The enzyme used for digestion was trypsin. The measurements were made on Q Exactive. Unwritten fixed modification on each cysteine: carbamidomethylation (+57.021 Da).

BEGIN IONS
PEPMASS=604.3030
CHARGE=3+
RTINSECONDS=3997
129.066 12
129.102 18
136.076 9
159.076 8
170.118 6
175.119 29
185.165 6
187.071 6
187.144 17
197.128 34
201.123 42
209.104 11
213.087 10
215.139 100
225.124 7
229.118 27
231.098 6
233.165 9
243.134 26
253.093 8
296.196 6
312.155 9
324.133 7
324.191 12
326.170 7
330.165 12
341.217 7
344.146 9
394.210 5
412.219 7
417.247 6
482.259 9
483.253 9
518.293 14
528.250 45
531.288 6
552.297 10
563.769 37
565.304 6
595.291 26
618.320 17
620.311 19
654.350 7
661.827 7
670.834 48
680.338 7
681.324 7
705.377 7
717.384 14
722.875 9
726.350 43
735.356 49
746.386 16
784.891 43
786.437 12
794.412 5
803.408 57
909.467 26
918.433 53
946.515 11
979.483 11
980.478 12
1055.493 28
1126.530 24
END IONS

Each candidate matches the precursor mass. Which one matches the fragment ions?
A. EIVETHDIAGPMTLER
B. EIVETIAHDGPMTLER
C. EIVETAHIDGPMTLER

Which one? B, EIVETIAHDGPMTLER.

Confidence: 99%
Ion assignments: y(1) = 175.119 | y(3) = 417.247 | y(4) = 518.293 | y(6) = 746.386 | y(7) = 803.408 | y(8) = 918.433 | y(9) = 1055.493 | y(9)(2+) = 528.250 | y(10) = 1126.530 | y(10)(2+) = 563.769 | y(11)(2+) = 620.311 | y(12)(2+) = 670.834 | y(13)(2+) = 735.356 | y(14)(2+) = 784.891 | b(2) = 243.134 | y(12)-H2O(2+) = 661.827 | y(13)-H2O(2+) = 726.350 | b(2)-H2O = 225.124 | b(3)-H2O = 324.191 | a(2) = 215.139 | int. VE-CO = 201.123 | int. AH = 209.104 | int. ET-H2O = 213.087 | int. VE = 229.118 | int. ET = 231.098 | int. HD = 253.093 | int. VET-H2O = 312.155 | int. AHD = 324.133 | int. VET = 330.165